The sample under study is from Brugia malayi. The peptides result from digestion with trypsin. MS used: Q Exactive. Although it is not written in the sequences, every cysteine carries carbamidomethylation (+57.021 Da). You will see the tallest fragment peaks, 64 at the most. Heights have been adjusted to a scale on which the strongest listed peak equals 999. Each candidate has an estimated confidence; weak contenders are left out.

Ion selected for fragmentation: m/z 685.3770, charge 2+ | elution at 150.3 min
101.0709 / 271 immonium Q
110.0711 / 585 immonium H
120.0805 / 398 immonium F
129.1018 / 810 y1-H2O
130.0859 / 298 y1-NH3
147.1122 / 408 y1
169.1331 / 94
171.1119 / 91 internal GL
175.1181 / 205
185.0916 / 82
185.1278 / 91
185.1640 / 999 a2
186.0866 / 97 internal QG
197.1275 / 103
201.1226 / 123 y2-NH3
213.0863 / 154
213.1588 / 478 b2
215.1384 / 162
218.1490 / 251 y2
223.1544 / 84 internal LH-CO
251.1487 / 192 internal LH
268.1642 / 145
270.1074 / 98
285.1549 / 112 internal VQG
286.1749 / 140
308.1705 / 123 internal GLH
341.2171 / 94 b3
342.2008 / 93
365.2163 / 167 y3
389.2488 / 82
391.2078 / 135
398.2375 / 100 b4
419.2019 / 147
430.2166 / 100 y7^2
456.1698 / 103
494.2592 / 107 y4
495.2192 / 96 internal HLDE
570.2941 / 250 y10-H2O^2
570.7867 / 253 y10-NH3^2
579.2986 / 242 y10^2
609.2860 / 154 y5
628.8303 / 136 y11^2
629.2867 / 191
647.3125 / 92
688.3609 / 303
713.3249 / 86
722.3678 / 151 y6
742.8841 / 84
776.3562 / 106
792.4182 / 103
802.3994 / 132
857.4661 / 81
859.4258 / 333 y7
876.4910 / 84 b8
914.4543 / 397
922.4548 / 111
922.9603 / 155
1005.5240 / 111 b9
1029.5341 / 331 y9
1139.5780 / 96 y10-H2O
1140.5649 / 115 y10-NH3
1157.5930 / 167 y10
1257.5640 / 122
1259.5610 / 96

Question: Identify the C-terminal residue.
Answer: The residue is lysine (K).

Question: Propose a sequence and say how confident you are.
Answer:
* IVQGLHLDEFAK 99%